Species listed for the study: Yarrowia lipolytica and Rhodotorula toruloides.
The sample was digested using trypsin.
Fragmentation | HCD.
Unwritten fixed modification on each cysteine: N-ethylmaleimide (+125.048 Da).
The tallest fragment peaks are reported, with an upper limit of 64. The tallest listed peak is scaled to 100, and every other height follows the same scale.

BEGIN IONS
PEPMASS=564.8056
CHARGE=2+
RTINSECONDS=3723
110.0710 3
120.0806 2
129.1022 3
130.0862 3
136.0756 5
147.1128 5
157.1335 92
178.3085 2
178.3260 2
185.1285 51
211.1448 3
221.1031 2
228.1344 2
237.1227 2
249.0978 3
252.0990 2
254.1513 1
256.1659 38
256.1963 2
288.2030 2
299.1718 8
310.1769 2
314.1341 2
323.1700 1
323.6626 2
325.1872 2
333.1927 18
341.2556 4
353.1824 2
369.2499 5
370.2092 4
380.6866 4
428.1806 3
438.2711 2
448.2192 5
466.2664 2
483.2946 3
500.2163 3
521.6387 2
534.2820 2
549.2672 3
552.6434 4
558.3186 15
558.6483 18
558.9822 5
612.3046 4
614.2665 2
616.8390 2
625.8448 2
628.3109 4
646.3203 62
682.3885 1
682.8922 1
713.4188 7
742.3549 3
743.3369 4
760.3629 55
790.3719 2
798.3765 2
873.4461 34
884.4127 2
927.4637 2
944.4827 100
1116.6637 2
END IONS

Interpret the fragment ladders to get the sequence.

The 2+ precursor ion, m/z 564.8056, has neutral mass 1127.597 Da.

The y series goes from the C-terminus, and its starting value is water plus a proton (19.018):
y1 147.1128: +128.0950 = K
y2 333.1927: +186.0799 = W
y3 448.2192: +115.0265 = D
y4 549.2672: +101.0480 = T
y5 646.3203: +97.0531 = P
y6 760.3629: +114.0426 = N
y7 873.4461: +113.0832 = L/I
y8 944.4827: +71.0366 = A
Spacing between the final y ion and MH+: 184.12 = tentatively A + L/I, order unknown

Here is the b series, read from the N-terminus and starting from a proton (1.007):
b2 185.1285: +184.1212 = tentatively A + L/I, order unknown
b3 256.1659: +71.0374 = A
b4 369.2499: +113.0840 = L/I
b5 483.2946: +114.0447 = N

So far the sequence reads (184.1212 Da)ALNPTDWK, with masses in place of the unread parts. L is written for L/I.

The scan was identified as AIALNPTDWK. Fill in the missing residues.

Gap 184.1212 -> AI (184.121)
The whole peptide comes to 1127.598 Da, against 1127.597 measured.

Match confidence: 99%
Marked peaks:
m/z 944.4827: y8
m/z 157.1335: a2
m/z 646.3203: y5
m/z 760.3629: y6
m/z 185.1285: b2
m/z 256.1659: b3
m/z 873.4461: y7
m/z 333.1927: y2
m/z 299.1718: int(ALN)
m/z 448.2192: y3
m/z 147.1128: y1
m/z 369.2499: b4
m/z 341.2556: a4
m/z 743.3369: y6-NH3
m/z 628.3109: y5-H2O
m/z 380.6866: y6++
m/z 129.1022: y1-H2O
m/z 742.3549: y6-H2O
m/z 428.1806: int(NPTD)
m/z 483.2946: b5
m/z 130.0862: y1-NH3
m/z 549.2672: y4
m/z 500.2163: int(PTDW)
m/z 314.1341: int(PTD)
m/z 228.1344: int(LN)
m/z 325.1872: int(LNP)
m/z 323.6626: y5++
m/z 927.4637: y8-NH3
m/z 466.2664: b5-NH3